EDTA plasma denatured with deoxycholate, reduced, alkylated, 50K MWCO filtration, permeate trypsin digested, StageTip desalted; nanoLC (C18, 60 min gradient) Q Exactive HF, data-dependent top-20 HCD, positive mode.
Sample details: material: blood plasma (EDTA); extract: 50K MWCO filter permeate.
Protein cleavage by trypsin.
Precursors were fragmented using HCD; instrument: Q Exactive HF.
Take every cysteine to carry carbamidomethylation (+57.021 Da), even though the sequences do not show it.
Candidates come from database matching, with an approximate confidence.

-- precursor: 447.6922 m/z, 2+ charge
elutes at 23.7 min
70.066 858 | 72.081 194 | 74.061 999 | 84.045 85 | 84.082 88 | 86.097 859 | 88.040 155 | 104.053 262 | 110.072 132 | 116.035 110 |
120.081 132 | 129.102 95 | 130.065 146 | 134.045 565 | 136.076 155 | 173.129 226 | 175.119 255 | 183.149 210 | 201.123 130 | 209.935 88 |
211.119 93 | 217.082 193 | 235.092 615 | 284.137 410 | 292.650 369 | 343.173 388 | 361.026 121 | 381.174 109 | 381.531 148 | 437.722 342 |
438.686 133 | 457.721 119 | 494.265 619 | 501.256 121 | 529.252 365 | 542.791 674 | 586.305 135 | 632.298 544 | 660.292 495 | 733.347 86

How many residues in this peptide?
The peptide has 7 residues.

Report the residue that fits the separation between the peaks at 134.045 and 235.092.
The peaks are 101.047 apart, matching threonine (T) with residue mass 101.048.

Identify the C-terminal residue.
Aspartate, D.

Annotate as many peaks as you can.
y1 134.045, y2 235.092, b3 343.173, b4 529.252, b5 660.292, b6(2+) 381.174, y1-H2O 116.035, y2-H2O 217.082, b2-NH3 211.119, a4 501.256, a5 632.298, prec-H2O(2+) 438.686, imm T 74.061, imm D 88.040, imm M 104.053

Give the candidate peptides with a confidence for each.
ARDWMTD
Match confidence: 95%

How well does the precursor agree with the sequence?
We calculate m/z 447.6924, so the error is -0.3 ppm.

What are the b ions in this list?
b3, b4, b5 and b6.